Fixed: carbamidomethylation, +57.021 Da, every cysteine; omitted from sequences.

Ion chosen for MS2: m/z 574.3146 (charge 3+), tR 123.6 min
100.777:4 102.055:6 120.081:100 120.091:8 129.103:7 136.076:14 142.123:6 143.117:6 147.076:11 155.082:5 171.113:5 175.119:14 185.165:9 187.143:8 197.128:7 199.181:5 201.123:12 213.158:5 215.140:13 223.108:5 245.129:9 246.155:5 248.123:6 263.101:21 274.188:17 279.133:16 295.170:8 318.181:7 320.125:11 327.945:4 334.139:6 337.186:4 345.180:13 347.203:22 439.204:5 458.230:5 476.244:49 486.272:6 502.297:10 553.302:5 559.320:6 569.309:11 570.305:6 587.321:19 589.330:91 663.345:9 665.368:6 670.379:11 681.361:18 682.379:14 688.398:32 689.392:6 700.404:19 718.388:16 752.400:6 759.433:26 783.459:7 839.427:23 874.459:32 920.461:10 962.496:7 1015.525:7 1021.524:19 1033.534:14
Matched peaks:
- 175.119: y1 +R
- 246.155: y2 +A
- 347.203: y3 +T
- 476.244: y4 +E
- 589.330: y5 +L
- 295.170: y5^2
- 688.398: y6 +V
- 759.433: y7 +A
- 874.459: y8 +D
- 1021.524: y9 +F
- 718.388: y13^2
- 215.140: b2 +IT
- 587.321: b6
- 700.404: b7 +I
- 962.496: b9 +FD
- 1033.534: b10 +A
- 458.230: y4-H2O
- 670.379: y6-H2O
- 681.361: y12-NH3^2
- 197.128: b2-H2O
- 569.309: b6-H2O
- 1015.525: b10-H2O
- 187.143: a2
- 559.320: a6
- 143.117: internal AV-CO
- 155.082: internal GP
- 171.113: internal AV
- 185.165: internal VL-CO
- 213.158: internal VL
- 245.129: internal PF
- 263.101: internal FD
- 334.139: internal FDA
- 102.055: immonium E
- 120.081: immonium F
Peptide matches:
#1 ITAGPFIFDAVLETAR: high, 99%
Modifications: none; Formula: C80H125N19O23; Precursor error: +1.4 ppm; Neutral mass: 1719.922 Da; Residues the ladder does not order: I1-T2, G4-F6

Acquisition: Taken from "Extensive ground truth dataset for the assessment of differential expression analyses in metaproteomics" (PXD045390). The peptides result from digestion with trypsin. Measured on Orbitrap Exploris 480 (HCD).